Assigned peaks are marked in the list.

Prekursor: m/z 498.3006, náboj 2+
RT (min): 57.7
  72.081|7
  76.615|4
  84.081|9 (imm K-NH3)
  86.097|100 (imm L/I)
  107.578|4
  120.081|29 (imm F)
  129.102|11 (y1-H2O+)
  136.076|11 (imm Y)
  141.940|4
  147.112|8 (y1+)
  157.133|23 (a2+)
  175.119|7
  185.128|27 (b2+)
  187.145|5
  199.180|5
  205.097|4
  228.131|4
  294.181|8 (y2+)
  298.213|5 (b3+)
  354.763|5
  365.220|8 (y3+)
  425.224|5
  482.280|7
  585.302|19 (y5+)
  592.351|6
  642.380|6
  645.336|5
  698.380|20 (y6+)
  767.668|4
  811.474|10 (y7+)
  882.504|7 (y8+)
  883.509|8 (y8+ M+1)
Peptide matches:
1. IAILGYAFK (confidence 0.99)
PTMs: none; Calculated mass: 994.5852 Da; Precursor mass error: +1.5 ppm; Matched intensity: 79%; Bond coverage: 7 of 8; Source protein: UDP-glucose 6-dehydrogenase (CAUS1442_LOCUS13760, A0A7R9ZRQ9); Residues: 331-339; Species: Craspedostauros australis; Neutral mass: 994.587 Da; Residues whose order the peaks leave open: G5-Y6

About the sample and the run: Organism of origin: Craspedostauros australis. Proteomic characterization of frustule associated components (FACs) from the fouling diatom Craspedostauros australis, to identify the polypeptide (caFAP1) that forms the cell wall coating. Anion-exchange purified FACs were analysed as gel bands, and the whole urea/DTT cell wall extract was analysed in gel pieces. Cleaved with trypsin. Source instrument: Q Exactive HF.